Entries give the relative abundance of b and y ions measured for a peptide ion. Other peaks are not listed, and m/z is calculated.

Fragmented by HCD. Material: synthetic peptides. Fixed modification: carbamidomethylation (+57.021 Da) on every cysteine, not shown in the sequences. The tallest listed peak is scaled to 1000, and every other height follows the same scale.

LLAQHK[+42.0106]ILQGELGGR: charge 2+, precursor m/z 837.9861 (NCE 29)
175.119 (60)(y_1)  227.175 (310)(b_2)  232.140 (40)(y_2)  289.162 (160)(y_3)  298.213 (120)(b_3)
402.246 (240)(y_4)  426.271 (60)(b_4)  531.289 (60)(y_5)  563.330 (240)(b_5)  588.310 (400)(y_6)
625.354 (600)(y_11++)  689.383 (100)(y_12++)  716.369 (370)(y_7)  724.902 (480)(y_13++)  733.436 (440)(b_6)
781.444 (170)(y_14++)  829.453 (1000)(y_8)  846.520 (270)(b_7)  942.537 (710)(y_9)  959.604 (130)(b_8)
1087.662 (90)(b_9)  1112.642 (630)(y_10)  1249.701 (400)(y_11)  1273.726 (50)(b_11)  1377.760 (70)(y_12)
1386.810 (30)(b_12)  1448.797 (80)(y_13)

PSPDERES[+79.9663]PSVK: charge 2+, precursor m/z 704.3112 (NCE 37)
147.113 (750)(y_1)  185.092 (910)(b_2)  246.181 (400)(y_2)  333.213 (150)(y_3)  397.172 (160)(b_4)
430.266 (1000)(y_4)  506.229 (180)(y_8++)  526.214 (30)(b_5)  597.264 (30)(y_5)  612.269 (550)(y_10++)
682.315 (90)(b_6)  811.358 (120)(b_7)  882.408 (40)(y_7)  978.356 (40)(b_8)  1011.451 (120)(y_8)
1223.530 (210)(y_10)  1310.562 (60)(y_11)

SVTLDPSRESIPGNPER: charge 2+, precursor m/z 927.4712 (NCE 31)
175.119 (61)(y_1)  669.331 (82)(y_6)  669.842 (1000)(y_12++)  670.346 (306)(b_13++)  869.448 (20)(y_8)
1185.611 (41)(b_11)  1453.728 (20)(b_14)

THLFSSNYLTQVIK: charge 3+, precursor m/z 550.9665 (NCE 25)
147.113 (110)(y_1)  239.114 (70)(b_2)  260.197 (80)(y_2)  294.689 (40)(y_5++)  351.231 (60)(y_6++)
352.198 (90)(b_3)  359.265 (50)(y_3)  432.763 (50)(y_7++)  475.722 (90)(b_8++)  487.324 (90)(y_4)
499.266 (90)(b_4)  532.264 (20)(b_9++)  582.788 (30)(b_10++)  586.298 (70)(b_5)  588.372 (1000)(y_5)
673.330 (70)(b_6)  696.351 (20)(b_12++)  701.456 (630)(y_6)  787.373 (500)(b_7)  864.519 (160)(y_7)
950.437 (310)(b_8)  978.562 (20)(y_8)  1063.521 (20)(b_9)

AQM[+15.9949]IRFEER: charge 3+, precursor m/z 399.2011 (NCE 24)
175.119 (40)(y_1)  200.103 (120)(b_2)  304.162 (100)(y_2)  308.665 (10)(b_5++)  347.138 (20)(b_3)
368.690 (110)(y_5++)  425.233 (220)(y_6++)  433.204 (20)(y_3)  498.750 (1000)(y_7++)  562.779 (450)(y_8++)
580.273 (40)(y_4)